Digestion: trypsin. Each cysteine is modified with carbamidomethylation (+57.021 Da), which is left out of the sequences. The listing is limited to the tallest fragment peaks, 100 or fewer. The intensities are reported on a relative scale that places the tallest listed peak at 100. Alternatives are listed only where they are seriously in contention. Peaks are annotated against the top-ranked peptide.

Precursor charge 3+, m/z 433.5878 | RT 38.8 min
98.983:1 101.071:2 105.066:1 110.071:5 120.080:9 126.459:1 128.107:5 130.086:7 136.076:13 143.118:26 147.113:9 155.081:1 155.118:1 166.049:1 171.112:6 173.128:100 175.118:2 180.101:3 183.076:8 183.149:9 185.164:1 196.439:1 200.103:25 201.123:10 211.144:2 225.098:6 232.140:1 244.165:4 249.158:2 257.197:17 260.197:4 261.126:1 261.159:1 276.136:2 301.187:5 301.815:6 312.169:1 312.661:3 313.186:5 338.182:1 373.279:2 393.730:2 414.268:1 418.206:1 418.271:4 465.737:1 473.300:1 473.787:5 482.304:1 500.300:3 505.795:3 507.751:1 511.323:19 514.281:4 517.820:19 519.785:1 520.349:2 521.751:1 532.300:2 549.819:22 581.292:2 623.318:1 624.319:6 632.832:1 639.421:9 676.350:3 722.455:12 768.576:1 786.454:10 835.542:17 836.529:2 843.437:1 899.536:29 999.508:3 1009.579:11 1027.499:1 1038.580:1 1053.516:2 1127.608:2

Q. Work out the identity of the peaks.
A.
- y1 +K, 147.113
- y2 +P, 244.165
- y3 +G, 301.187
- y4 +L, 414.268
- y5 +P, 511.323
- y6 +K, 639.421
- y7 +M[+15.9949], 786.454
- y7 2+, 393.730
- y8 +L, 899.536
- y10 2+ +AQ, 549.819
- b2 +SI, 201.123
- y1-NH3, 130.086
- y7-CH4SO, 722.455
- y8-CH4SO, 835.542
- y10-CH4SO 2+, 517.820
- b10-NH3 2+, 519.785
- a2, 173.128
- internal GP, 155.081
- internal PL-CO, 183.149
- internal AQ, 200.103
- internal PL, 211.144
- internal LM[+15.9949], 261.126
- internal M[+15.9949]K, 276.136
- internal IAQ, 313.186
- Imm-Q, 101.071

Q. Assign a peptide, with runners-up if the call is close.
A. SIAQLM[+15.9949]KPLGPK
Match probability: 0.99
Likely co-fragmented peptide: AVPLSHKDSNYFLLK, 4+, precursor 433.74. Ions: b2 171.112, y2 260.197, y3 373.279, y4 520.349, y8 999.508, y9 1127.608